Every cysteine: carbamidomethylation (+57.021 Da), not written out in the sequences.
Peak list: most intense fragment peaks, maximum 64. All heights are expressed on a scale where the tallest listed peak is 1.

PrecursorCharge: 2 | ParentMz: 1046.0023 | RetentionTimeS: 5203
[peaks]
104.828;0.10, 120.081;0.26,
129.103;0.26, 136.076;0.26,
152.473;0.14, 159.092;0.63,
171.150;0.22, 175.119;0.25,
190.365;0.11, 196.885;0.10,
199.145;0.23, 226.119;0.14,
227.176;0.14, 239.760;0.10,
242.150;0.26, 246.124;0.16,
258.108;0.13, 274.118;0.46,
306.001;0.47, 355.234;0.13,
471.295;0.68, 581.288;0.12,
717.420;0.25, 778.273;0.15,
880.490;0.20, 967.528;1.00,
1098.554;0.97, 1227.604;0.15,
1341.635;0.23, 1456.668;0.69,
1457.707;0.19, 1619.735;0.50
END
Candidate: VVSWYDNEMSYTSQLIR
Confidence: probable
Intensity explained: 70% | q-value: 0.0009 | From protein: Glyceraldehyde-3-phosphate dehydrogenase (gapA, Q181T9) | Location: 309-325
Peaks accounted for:
ion	m/z
y8	967.528
y9	1098.554
y12	1456.668
Imm-W	159.092
y13	1619.735
int. SW	274.118
Imm-Y	136.076
int. QL	242.150
y1	175.119
y6	717.420
y11	1341.635
b2	199.145
a2	171.150
y7	880.490
int. SW-CO	246.124
y10	1227.604
int. LI	227.176
int. QLI	355.234

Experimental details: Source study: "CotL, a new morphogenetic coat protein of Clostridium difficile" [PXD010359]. The analysed material came from Clostridioides difficile 630. Recorded for this sample: strain: 630; material: spores; extract: total spore proteins, urea 8 M. The proteins had been digested by trypsin. Run on Q Exactive HF, fragmented with HCD.